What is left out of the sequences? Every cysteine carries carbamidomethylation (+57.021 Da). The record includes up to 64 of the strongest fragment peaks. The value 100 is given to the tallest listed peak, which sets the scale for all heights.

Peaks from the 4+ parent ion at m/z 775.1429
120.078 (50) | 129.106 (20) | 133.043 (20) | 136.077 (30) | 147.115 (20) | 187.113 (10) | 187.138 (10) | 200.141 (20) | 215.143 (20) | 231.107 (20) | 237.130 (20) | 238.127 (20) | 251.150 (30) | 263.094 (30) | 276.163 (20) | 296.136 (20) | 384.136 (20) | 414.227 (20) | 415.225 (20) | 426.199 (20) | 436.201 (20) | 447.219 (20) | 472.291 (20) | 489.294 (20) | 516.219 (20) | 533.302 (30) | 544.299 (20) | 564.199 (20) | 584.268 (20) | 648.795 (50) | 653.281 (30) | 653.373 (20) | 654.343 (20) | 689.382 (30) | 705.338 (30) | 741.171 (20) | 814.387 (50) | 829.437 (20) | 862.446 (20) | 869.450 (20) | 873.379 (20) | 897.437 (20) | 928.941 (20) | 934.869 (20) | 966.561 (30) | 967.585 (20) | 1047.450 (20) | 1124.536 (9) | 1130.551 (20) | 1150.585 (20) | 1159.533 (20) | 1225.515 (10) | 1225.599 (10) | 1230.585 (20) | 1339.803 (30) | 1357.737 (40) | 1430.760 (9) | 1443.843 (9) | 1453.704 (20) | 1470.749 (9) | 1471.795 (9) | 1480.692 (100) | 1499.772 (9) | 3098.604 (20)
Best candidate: HLSEYTHIEGELAFIDFEDLLVHLEK (0.90)
Monoisotopic mass: 3096.5444 Da
Precursor mass error: -0.6 ppm
Matched intensity: 25%
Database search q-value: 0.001
Order not shown by the fragments: H1-L2, S3-G10, I15-E18, D19-E25
Assignments: Y immonium = 136.077; y1 = 147.115; b2 = 251.150; b10++ = 584.268; b11++ = 648.795; b12++ = 705.338; b14++ = 814.387; y8 = 966.561; b13 = 1480.692

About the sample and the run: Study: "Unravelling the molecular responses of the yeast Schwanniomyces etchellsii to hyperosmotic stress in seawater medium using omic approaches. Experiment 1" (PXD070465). Recorded for this sample: organism: Schwanniomyces etchellsii; strain: CECT 11406; material: yeast cells. The enzyme used for digestion was trypsin. For these measurements the instrument was TripleTOF 6600+.